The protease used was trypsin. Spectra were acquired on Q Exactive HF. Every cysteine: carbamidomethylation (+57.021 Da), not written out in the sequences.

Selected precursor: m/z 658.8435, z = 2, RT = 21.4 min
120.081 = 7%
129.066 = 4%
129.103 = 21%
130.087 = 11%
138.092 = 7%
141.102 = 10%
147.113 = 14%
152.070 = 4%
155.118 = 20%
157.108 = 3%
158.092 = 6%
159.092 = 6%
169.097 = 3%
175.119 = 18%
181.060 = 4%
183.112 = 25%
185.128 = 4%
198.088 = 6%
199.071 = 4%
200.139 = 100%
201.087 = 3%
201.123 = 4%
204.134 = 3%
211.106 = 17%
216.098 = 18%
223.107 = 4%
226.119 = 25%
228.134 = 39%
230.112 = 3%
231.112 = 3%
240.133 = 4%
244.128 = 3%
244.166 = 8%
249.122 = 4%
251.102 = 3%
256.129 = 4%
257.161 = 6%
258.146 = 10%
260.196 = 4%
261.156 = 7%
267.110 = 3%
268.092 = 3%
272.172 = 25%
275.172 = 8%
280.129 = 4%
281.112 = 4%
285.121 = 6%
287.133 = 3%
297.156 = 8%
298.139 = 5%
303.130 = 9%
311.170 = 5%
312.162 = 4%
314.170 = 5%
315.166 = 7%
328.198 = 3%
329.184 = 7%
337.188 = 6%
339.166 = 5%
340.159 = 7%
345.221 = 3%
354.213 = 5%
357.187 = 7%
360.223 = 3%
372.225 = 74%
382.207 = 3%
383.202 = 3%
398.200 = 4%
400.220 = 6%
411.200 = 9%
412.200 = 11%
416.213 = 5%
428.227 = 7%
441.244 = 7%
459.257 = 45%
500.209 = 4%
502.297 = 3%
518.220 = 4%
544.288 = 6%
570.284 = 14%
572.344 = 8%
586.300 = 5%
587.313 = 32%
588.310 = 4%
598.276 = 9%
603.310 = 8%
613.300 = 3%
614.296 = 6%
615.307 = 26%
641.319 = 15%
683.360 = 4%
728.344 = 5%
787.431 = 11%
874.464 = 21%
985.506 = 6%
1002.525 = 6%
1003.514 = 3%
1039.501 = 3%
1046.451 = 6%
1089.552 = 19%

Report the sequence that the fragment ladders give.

The precursor appears at m/z 658.8435 with charge 2+; its neutral mass is 1315.672 Da.

y ions read from the C-terminal end; the starting point is water plus a proton (19.018):
y1 147.113: +128.095 = K
y2 275.172: +128.059 = Q
y3 372.225: +97.053 = P
y4 459.257: +87.032 = S
y5 572.344: +113.087 = L/I
y7 787.431: +215.087 = a gap (could be N + T, or Q + S, in either order)
y8 874.464: +87.033 = S
y9 1002.525: +128.061 = Q
y10 1089.552: +87.027 = S
From the last y ion to the intact peptide (MH+): 227.13 = a gap (could be A + R, or L/I + N, or Q + V, in either order)

With a proton (1.007) as the starting point, the b ladder from the N-terminus reads:
b2 228.134: +227.127 = a gap (could be A + R, or L/I + N, or Q + V, in either order)
b3 315.166: +87.032 = S

Together the steps give [227.127]SQS[215.087]LSPQK, with each open stretch written as its mass. Leu and Ile weigh the same, so both are written L.

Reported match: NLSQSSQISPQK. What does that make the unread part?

The gap of 227.127 is NL, calculated 227.127.
The gap of 215.087 is SQ, calculated 215.091.
Peptide mass: 1315.673 Da (calculated).

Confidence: very strong, 99%
Peak assignments: a2 (200.139); y3 (372.225); y4 (459.257); b2 (228.134); PQ internal (226.119); LS-H2O internal (183.112); y8 (874.464); y1-H2O (129.103); y10 (1089.552); SQ internal (216.098); b2-NH3 (211.106); y1 (147.113); y1-NH3 (130.087); y7 (787.431); y2-NH3 (258.146); SQS internal (303.130); y5 (572.344); b3-H2O (297.156); y2 (275.172); y4-H2O (441.244); b3 (315.166); LSQ internal (329.184); y9 (1002.525); SQS-H2O internal (285.121); y2-H2O (257.161); SQ-H2O internal (198.088); y3-H2O (354.213); LSQS internal (416.213); b3-NH3 (298.139); LSQ-H2O internal (311.170); LS internal (201.123)